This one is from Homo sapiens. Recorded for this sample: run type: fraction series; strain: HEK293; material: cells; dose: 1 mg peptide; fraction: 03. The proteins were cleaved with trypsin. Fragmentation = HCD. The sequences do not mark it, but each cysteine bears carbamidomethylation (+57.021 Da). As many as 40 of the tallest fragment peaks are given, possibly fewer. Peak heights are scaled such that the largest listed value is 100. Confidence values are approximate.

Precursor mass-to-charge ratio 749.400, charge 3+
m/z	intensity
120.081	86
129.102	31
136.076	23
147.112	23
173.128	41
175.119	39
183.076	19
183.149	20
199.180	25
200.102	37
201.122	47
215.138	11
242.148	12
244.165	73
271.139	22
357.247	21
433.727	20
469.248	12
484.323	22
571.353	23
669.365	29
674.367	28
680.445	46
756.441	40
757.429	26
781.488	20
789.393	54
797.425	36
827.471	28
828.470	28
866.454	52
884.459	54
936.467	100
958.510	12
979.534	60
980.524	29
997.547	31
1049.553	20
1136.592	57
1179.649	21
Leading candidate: TVHFALQSLLSLFDSTELPK
Estimated confidence: 99%
Mods: none; Chemical formula: C104H164N24O31; Share of listed intensity explained: 67%; Source protein: Tetratricopeptide repeat protein 28 (TTC28, Q96AY4); Location: 1926-1945; Residues whose order the peaks leave open: T1-V2, H3-L6, S15-E17
Peak assignments:
y8: 936.467
imm(F): 120.081
y2: 244.165
b9-H2O: 979.534
y10: 1136.592
b8: 884.459
y7: 789.393
b8-H2O: 866.454
b2: 201.122
a2: 173.128
b7: 797.425
b9: 997.547
y1-H2O: 129.102
b6: 669.365
b9-NH3: 980.524
y6: 674.367
y1: 147.112
y3: 357.247
b11-H2O: 1179.649
y9: 1049.553
b8-H2O²⁺: 433.727
internal LQ: 242.148